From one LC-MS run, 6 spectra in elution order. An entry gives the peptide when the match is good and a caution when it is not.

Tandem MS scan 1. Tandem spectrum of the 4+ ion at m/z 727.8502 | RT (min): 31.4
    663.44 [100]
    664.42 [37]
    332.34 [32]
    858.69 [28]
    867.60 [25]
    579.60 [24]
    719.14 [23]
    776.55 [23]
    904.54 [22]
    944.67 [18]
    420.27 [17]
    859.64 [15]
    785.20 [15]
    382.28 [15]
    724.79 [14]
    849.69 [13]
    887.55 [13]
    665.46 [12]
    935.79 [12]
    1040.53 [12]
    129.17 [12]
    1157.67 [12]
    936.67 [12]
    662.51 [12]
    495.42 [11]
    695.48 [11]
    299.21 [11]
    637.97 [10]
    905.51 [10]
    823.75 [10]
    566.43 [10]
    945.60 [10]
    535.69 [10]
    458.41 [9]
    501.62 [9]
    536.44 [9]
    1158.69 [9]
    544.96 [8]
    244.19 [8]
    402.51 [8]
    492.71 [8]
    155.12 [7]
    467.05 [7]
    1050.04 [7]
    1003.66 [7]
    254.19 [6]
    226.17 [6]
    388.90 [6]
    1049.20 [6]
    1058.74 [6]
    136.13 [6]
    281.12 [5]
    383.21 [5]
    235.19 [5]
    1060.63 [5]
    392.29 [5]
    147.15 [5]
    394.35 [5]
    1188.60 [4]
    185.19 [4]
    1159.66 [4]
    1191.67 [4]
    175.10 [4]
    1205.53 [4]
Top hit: QHEHGTNQSSVC[Dioxidation]LPSNPGVQLPAGGHPK 80%
Peak identities:
    663.44 [100] "y(7)"
    664.42 [37] "y(7) isotope"
    332.34 [32] "y(7) 2+"
    858.69 [28] "n/a"
    867.60 [25] "b(16)-H2O 2+"
    579.60 [24] "y(12) 2+"
    719.14 [23] "n/a"
    776.55 [23] "y(8)"
    904.54 [22] "y(9)"
    944.67 [18] "b(18)-H2O 2+"
    420.27 [17] "y(4)-H2O"
    859.64 [15] "n/a"
    785.20 [15] "y(16) 2+"
    382.28 [15] "n/a"
    724.79 [14] "n/a"
    849.69 [13] "n/a"
    887.55 [13] "y(9)-NH3"
    665.46 [12] "n/a"
    935.79 [12] "n/a"
    1040.53 [12] "n/a"
    129.17 [12] "y(1)-H2O"
    1157.67 [12] "y(12)"
    936.67 [12] "n/a"
    662.51 [12] "n/a"
    495.42 [11] "y(5)"
    695.48 [11] "n/a"
    299.21 [11] "n/a"
    637.97 [10] "n/a"
    905.51 [10] "y(9) isotope"
    823.75 [10] "n/a"
    566.43 [10] "y(6)"
    945.60 [10] "n/a"
    535.69 [10] "n/a"
    458.41 [9] "n/a"
    501.62 [9] "n/a"
    536.44 [9] "n/a"
    1158.69 [9] "y(12) isotope"
    544.96 [8] "n/a"
    244.19 [8] "y(2)"
    402.51 [8] "n/a"
    492.71 [8] "n/a"
    155.12 [7] "n/a"
    467.05 [7] "n/a"
    1050.04 [7] "n/a"
    1003.66 [7] "y(10)"
    254.19 [6] "n/a"
    226.17 [6] "y(2)-H2O"
    388.90 [6] "y(8) 2+"
    1049.20 [6] "n/a"
    1058.74 [6] "n/a"
    136.13 [6] "n/a"
    281.12 [5] "n/a"
    383.21 [5] "n/a"
    235.19 [5] "n/a"
    1060.63 [5] "y(11)"
    392.29 [5] "n/a"
    147.15 [5] "y(1)"
    394.35 [5] "n/a"
    1188.60 [4] "b(11)-NH3"
    185.19 [4] "n/a"
    1159.66 [4] "n/a"
    1191.67 [4] "n/a"
    175.10 [4] "n/a"
    1205.53 [4] "b(11)"

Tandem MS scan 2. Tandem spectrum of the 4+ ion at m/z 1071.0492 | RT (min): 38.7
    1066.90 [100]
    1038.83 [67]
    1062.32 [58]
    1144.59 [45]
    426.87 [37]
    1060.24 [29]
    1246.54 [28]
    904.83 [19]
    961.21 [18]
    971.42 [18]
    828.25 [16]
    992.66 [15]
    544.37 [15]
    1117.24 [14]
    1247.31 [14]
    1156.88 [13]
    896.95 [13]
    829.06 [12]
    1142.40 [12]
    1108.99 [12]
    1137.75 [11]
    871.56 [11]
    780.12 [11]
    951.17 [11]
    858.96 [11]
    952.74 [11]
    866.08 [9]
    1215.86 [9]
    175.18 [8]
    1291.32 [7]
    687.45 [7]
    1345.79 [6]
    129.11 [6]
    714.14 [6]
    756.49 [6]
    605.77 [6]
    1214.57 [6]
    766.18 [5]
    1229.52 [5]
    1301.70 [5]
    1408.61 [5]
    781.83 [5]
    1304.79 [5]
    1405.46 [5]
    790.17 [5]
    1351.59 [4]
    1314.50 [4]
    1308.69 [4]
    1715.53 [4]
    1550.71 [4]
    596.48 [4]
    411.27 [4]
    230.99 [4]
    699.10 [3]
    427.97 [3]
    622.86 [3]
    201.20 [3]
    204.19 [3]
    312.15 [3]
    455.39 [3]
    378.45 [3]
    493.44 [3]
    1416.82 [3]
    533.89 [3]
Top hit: RQQRPADGLTSPTCALQRPPLSHQQAQTQEVTPDALQGR picked at isotope +1 80%
Peak identities:
    1066.90 [100] "n/a"
    1038.83 [67] "b(19) 2+"
    1062.32 [58] "n/a"
    1144.59 [45] "b(21) 2+"
    426.87 [37] "b(7) 2+"
    1060.24 [29] "n/a"
    1246.54 [28] "b(34) 3+"
    904.83 [19] "n/a"
    961.21 [18] "n/a"
    971.42 [18] "n/a"
    828.25 [16] "n/a"
    992.66 [15] "n/a"
    544.37 [15] "y(5)"
    1117.24 [14] "n/a"
    1247.31 [14] "n/a"
    1156.88 [13] "n/a"
    896.95 [13] "n/a"
    829.06 [12] "n/a"
    1142.40 [12] "n/a"
    1108.99 [12] "b(30) 3+"
    1137.75 [11] "y(32)-H2O 3+"
    871.56 [11] "n/a"
    780.12 [11] "n/a"
    951.17 [11] "n/a"
    858.96 [11] "n/a"
    952.74 [11] "n/a"
    866.08 [9] "n/a"
    1215.86 [9] "n/a"
    175.18 [8] "y(1)"
    1291.32 [7] "n/a"
    687.45 [7] "n/a"
    1345.79 [6] "n/a"
    129.11 [6] "a(1)"
    714.14 [6] "n/a"
    756.49 [6] "n/a"
    605.77 [6] "b(11) 2+"
    1214.57 [6] "n/a"
    766.18 [5] "n/a"
    1229.52 [5] "y(22) 2+"
    1301.70 [5] "n/a"
    1408.61 [5] "b(13)"
    781.83 [5] "n/a"
    1304.79 [5] "n/a"
    1405.46 [5] "n/a"
    790.17 [5] "n/a"
    1351.59 [4] "n/a"
    1314.50 [4] "y(12)"
    1308.69 [4] "n/a"
    1715.53 [4] "n/a"
    1550.71 [4] "n/a"
    596.48 [4] "n/a"
    411.27 [4] "n/a"
    230.99 [4] "n/a"
    699.10 [3] "n/a"
    427.97 [3] "n/a"
    622.86 [3] "n/a"
    201.20 [3] "n/a"
    204.19 [3] "n/a"
    312.15 [3] "n/a"
    455.39 [3] "n/a"
    378.45 [3] "n/a"
    493.44 [3] "n/a"
    1416.82 [3] "n/a"
    533.89 [3] "n/a"

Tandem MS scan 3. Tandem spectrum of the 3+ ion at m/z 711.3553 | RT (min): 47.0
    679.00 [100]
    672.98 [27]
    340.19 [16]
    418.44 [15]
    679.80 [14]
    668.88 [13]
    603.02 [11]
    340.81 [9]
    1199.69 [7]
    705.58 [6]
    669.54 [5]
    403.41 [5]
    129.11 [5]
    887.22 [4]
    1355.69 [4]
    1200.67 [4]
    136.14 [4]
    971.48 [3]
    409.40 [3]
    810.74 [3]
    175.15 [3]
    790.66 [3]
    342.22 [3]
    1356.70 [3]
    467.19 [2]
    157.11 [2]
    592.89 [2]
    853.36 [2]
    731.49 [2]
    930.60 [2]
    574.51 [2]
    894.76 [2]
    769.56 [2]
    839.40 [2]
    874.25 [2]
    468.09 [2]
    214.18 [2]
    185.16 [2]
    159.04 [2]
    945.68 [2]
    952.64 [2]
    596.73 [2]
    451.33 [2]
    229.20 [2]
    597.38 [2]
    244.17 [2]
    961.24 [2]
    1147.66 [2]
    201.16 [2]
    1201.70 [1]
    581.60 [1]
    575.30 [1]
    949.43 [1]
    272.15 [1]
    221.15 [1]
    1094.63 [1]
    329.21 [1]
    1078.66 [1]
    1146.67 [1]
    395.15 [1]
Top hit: LDLLTSGRDLDSS[Phospho]PPRGPR 90%; LDLLTSGRDLDS[Phospho]SPPRGPR 10%
Peak identities for the leading candidate:
    679.00 [100] "p-H3PO4 3+"
    672.98 [27] "n/a"
    340.19 [16] "y(6) 2+"
    418.44 [15] "y(8)-H3PO4 2+"
    679.80 [14] "n/a"
    668.88 [13] "n/a"
    603.02 [11] "y(17)-H3PO4 3+"
    340.81 [9] "n/a"
    1199.69 [7] "b(11)"
    705.58 [6] "p-H2O 3+"
    669.54 [5] "n/a"
    403.41 [5] "n/a"
    129.11 [5] "n/a"
    887.22 [4] "n/a"
    1355.69 [4] "b(13)-H3PO4"
    1200.67 [4] "b(11) isotope"
    136.14 [4] "n/a"
    971.48 [3] "b(9)"
    409.40 [3] "n/a"
    810.74 [3] "n/a"
    175.15 [3] "y(1)"
    790.66 [3] "y(15)-H3PO4 2+"
    342.22 [3] "b(3)"
    1356.70 [3] "b(13)-H3PO4 isotope"
    467.19 [2] "n/a"
    157.11 [2] "y(1)-H2O"
    592.89 [2] "n/a"
    853.36 [2] "b(16)-H3PO4 2+"
    731.49 [2] "n/a"
    930.60 [2] "b(18)-H3PO4 2+"
    574.51 [2] "n/a"
    894.76 [2] "n/a"
    769.56 [2] "n/a"
    839.40 [2] "n/a"
    874.25 [2] "n/a"
    468.09 [2] "n/a"
    214.18 [2] "n/a"
    185.16 [2] "n/a"
    159.04 [2] "n/a"
    945.68 [2] "n/a"
    952.64 [2] "n/a"
    596.73 [2] "n/a"
    451.33 [2] "n/a"
    229.20 [2] "n/a"
    597.38 [2] "n/a"
    244.17 [2] "n/a"
    961.24 [2] "n/a"
    1147.66 [2] "n/a"
    201.16 [2] "n/a"
    1201.70 [1] "n/a"
    581.60 [1] "n/a"
    575.30 [1] "n/a"
    949.43 [1] "n/a"
    272.15 [1] "n/a"
    221.15 [1] "n/a"
    1094.63 [1] "n/a"
    329.21 [1] "y(3)"
    1078.66 [1] "n/a"
    1146.67 [1] "n/a"
    395.15 [1] "n/a"

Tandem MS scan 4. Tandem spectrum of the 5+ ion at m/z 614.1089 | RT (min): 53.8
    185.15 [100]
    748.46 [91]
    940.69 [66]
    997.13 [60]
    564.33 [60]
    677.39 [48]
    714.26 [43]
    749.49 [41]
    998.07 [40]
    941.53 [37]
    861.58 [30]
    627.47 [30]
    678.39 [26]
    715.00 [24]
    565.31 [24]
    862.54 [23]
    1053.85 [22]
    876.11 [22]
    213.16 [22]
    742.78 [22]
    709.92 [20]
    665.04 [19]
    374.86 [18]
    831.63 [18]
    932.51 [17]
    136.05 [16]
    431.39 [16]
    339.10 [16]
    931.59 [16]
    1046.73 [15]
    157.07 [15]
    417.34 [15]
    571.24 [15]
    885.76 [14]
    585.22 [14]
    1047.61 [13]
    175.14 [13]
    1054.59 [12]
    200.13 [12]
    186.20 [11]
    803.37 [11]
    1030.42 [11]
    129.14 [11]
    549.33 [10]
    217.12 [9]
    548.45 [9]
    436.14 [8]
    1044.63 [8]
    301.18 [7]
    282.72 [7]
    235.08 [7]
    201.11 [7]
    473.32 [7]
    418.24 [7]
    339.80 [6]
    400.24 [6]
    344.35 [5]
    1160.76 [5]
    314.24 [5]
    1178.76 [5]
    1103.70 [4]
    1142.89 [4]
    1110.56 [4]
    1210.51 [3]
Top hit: VIAQYHAVMN[Deamidated]DHHTSEEELLAIFNRK 45%; VIAQ[Deamidated]YHAVMNDHHTSEEELLAIFNRK 30%; VIAQYHAVMNDHHTSEEELLAIFNRK picked at isotope +1 5%
Peak identities for the leading candidate:
    185.15 [100] "a(2)"
    748.46 [91] "y(6)"
    940.69 [66] "n/a"
    997.13 [60] "n/a"
    564.33 [60] "y(4)"
    677.39 [48] "y(5)"
    714.26 [43] "n/a"
    749.49 [41] "y(6) isotope"
    998.07 [40] "n/a"
    941.53 [37] "n/a"
    861.58 [30] "y(7)"
    627.47 [30] "n/a"
    678.39 [26] "y(5) isotope"
    715.00 [24] "n/a"
    565.31 [24] "y(4) isotope"
    862.54 [23] "n/a"
    1053.85 [22] "n/a"
    876.11 [22] "n/a"
    213.16 [22] "b(2)"
    742.78 [22] "n/a"
    709.92 [20] "n/a"
    665.04 [19] "n/a"
    374.86 [18] "y(6) 2+"
    831.63 [18] "y(21) 3+"
    932.51 [17] "n/a"
    136.05 [16] "imm(Y)"
    431.39 [16] "y(7) 2+"
    339.10 [16] "n/a"
    931.59 [16] "n/a"
    1046.73 [15] "n/a"
    157.07 [15] "n/a"
    417.34 [15] "y(3)"
    571.24 [15] "n/a"
    885.76 [14] "n/a"
    585.22 [14] "n/a"
    1047.61 [13] "n/a"
    175.14 [13] "n/a"
    1054.59 [12] "n/a"
    200.13 [12] "n/a"
    186.20 [11] "n/a"
    803.37 [11] "n/a"
    1030.42 [11] "n/a"
    129.14 [11] "y(1)-H2O"
    549.33 [10] "n/a"
    217.12 [9] "n/a"
    548.45 [9] "n/a"
    436.14 [8] "n/a"
    1044.63 [8] "n/a"
    301.18 [7] "n/a"
    282.72 [7] "y(4) 2+"
    235.08 [7] "n/a"
    201.11 [7] "n/a"
    473.32 [7] "n/a"
    418.24 [7] "n/a"
    339.80 [6] "n/a"
    400.24 [6] "y(3)-NH3"
    344.35 [5] "n/a"
    1160.76 [5] "n/a"
    314.24 [5] "n/a"
    1178.76 [5] "n/a"
    1103.70 [4] "y(9)"
    1142.89 [4] "y(19) 2+"
    1110.56 [4] "b(10)-H2O"
    1210.51 [3] "n/a"

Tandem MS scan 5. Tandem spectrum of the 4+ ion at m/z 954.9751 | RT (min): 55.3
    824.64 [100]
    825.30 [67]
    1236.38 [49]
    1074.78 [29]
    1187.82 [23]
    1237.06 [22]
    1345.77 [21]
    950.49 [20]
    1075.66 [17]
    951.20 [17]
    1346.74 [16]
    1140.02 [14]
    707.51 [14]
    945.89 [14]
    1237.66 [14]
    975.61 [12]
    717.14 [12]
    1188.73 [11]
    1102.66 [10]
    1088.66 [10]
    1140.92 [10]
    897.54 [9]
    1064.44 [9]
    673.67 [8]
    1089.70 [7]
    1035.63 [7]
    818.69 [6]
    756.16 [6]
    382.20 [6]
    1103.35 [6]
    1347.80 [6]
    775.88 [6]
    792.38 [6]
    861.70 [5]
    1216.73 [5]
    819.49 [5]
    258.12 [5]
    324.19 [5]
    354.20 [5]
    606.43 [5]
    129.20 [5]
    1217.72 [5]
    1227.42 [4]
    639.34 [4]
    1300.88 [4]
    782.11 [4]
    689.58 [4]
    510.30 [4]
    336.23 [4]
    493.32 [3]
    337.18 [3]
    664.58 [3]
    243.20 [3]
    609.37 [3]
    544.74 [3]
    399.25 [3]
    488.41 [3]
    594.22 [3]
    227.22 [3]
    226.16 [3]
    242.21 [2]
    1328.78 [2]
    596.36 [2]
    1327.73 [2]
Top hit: ELLHITPGGGLQEPPEPSQDDNPTQVRWPGSAHQK picked at isotope +1 80%
Peak identities:
    824.64 [100] "y(22) 3+"
    825.30 [67] "n/a"
    1236.38 [49] "y(22) 2+"
    1074.78 [29] "y(19) 2+"
    1187.82 [23] "y(21) 2+"
    1237.06 [22] "n/a"
    1345.77 [21] "b(13)"
    950.49 [20] "p-H2O 4+"
    1075.66 [17] "n/a"
    951.20 [17] "n/a"
    1346.74 [16] "b(13) isotope"
    1140.02 [14] "n/a"
    707.51 [14] "b(6)"
    945.89 [14] "n/a"
    1237.66 [14] "n/a"
    975.61 [12] "b(10)"
    717.14 [12] "y(19) 3+"
    1188.73 [11] "n/a"
    1102.66 [10] "n/a"
    1088.66 [10] "b(11)"
    1140.92 [10] "n/a"
    897.54 [9] "n/a"
    1064.44 [9] "n/a"
    673.67 [8] "b(13) 2+"
    1089.70 [7] "b(11) isotope"
    1035.63 [7] "n/a"
    818.69 [6] "n/a"
    756.16 [6] "n/a"
    382.20 [6] "n/a"
    1103.35 [6] "n/a"
    1347.80 [6] "n/a"
    775.88 [6] "n/a"
    792.38 [6] "n/a"
    861.70 [5] "n/a"
    1216.73 [5] "b(12)"
    819.49 [5] "n/a"
    258.12 [5] "y(2)-NH3"
    324.19 [5] "n/a"
    354.20 [5] "n/a"
    606.43 [5] "b(5)"
    129.20 [5] "y(1)-H2O"
    1217.72 [5] "b(12) isotope"
    1227.42 [4] "n/a"
    639.34 [4] "n/a"
    1300.88 [4] "y(23) 2+"
    782.11 [4] "n/a"
    689.58 [4] "n/a"
    510.30 [4] "n/a"
    336.23 [4] "n/a"
    493.32 [3] "b(4)"
    337.18 [3] "n/a"
    664.58 [3] "n/a"
    243.20 [3] "b(2)"
    609.37 [3] "n/a"
    544.74 [3] "n/a"
    399.25 [3] "n/a"
    488.41 [3] "b(10) 2+"
    594.22 [3] "n/a"
    227.22 [3] "n/a"
    226.16 [3] "n/a"
    242.21 [2] "y(4) 2+"
    1328.78 [2] "b(13)-NH3"
    596.36 [2] "n/a"
    1327.73 [2] "b(13)-H2O"

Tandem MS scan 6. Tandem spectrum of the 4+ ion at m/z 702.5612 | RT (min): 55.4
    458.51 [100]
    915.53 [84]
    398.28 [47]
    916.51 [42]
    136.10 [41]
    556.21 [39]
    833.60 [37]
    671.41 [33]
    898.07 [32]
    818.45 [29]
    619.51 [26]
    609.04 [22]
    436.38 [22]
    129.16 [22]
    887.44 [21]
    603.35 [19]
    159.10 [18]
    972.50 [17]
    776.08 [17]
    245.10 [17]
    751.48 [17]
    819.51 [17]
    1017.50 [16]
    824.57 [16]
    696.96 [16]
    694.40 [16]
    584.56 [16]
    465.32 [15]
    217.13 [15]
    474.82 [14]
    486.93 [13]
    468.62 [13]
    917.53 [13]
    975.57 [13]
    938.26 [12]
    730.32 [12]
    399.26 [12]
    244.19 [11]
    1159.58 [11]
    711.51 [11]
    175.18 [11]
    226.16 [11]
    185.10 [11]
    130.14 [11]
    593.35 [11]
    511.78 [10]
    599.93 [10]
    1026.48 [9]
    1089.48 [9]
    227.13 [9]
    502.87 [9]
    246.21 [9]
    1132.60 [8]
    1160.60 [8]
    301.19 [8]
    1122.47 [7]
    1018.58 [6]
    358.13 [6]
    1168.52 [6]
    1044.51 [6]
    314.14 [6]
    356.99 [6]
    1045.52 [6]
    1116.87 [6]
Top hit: NKDGKDQGEPVS[Phospho]PSEDEPFSWPGPK 90%; NKDGKDQGEPVSPS[Phospho]EDEPFSWPGPK 5%
Peak identities for the leading candidate:
    458.51 [100] "y(8) 2+"
    915.53 [84] "y(8)"
    398.28 [47] "y(4)"
    916.51 [42] "y(8) isotope"
    136.10 [41] "n/a"
    556.21 [39] "b(16)-H3PO4 3+"
    833.60 [37] "b(16)-H3PO4 2+"
    671.41 [33] "y(6)"
    898.07 [32] "b(17)-H3PO4 2+"
    818.45 [29] "y(7)"
    619.51 [26] "b(12)-H3PO4 2+"
    609.04 [22] "n/a"
    436.38 [22] "n/a"
    129.16 [22] "y(1)-H2O"
    887.44 [21] "n/a"
    603.35 [19] "n/a"
    159.10 [18] "imm(W)"
    972.50 [17] "b(9)"
    776.08 [17] "b(15)-H3PO4 2+"
    245.10 [17] "n/a"
    751.48 [17] "b(14)-H2O 2+"
    819.51 [17] "y(7) isotope"
    1017.50 [16] "n/a"
    824.57 [16] "n/a"
    696.96 [16] "n/a"
    694.40 [16] "n/a"
    584.56 [16] "n/a"
    465.32 [15] "n/a"
    217.13 [15] "n/a"
    474.82 [14] "n/a"
    486.93 [13] "b(9) 2+"
    468.62 [13] "n/a"
    917.53 [13] "n/a"
    975.57 [13] "n/a"
    938.26 [12] "n/a"
    730.32 [12] "n/a"
    399.26 [12] "y(4) isotope"
    244.19 [11] "y(2)"
    1159.58 [11] "y(10)"
    711.51 [11] "b(14)-H3PO4 2+"
    175.18 [11] "n/a"
    226.16 [11] "b(2)-NH3 or y(2)-H2O"
    185.10 [11] "n/a"
    130.14 [11] "n/a"
    593.35 [11] "n/a"
    511.78 [10] "n/a"
    599.93 [10] "n/a"
    1026.48 [9] "y(19)-H3PO4 2+ or y(9)-H2O"
    1089.48 [9] "n/a"
    227.13 [9] "n/a"
    502.87 [9] "n/a"
    246.21 [9] "n/a"
    1132.60 [8] "n/a"
    1160.60 [8] "y(10) isotope"
    301.19 [8] "y(3)"
    1122.47 [7] "n/a"
    1018.58 [6] "n/a"
    358.13 [6] "b(3)"
    1168.52 [6] "b(11)"
    1044.51 [6] "y(9)"
    314.14 [6] "n/a"
    356.99 [6] "n/a"
    1045.52 [6] "n/a"
    1116.87 [6] "n/a"

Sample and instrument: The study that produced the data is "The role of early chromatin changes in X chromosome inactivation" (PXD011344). The sample comes from Mus musculus. Sample details: strain: TX1072 female embryonic stem cell line or derived clone; material: embryonic stem cell nuclear extract; extract: anti-FLAG immunoprecipitation, on-bead digest. Protein cleavage by trypsin. The instrument was Orbitrap Fusion, and the fragmentation method was HCD. Low-resolution MS/MS; allow 0.5 m/z on fragment masses.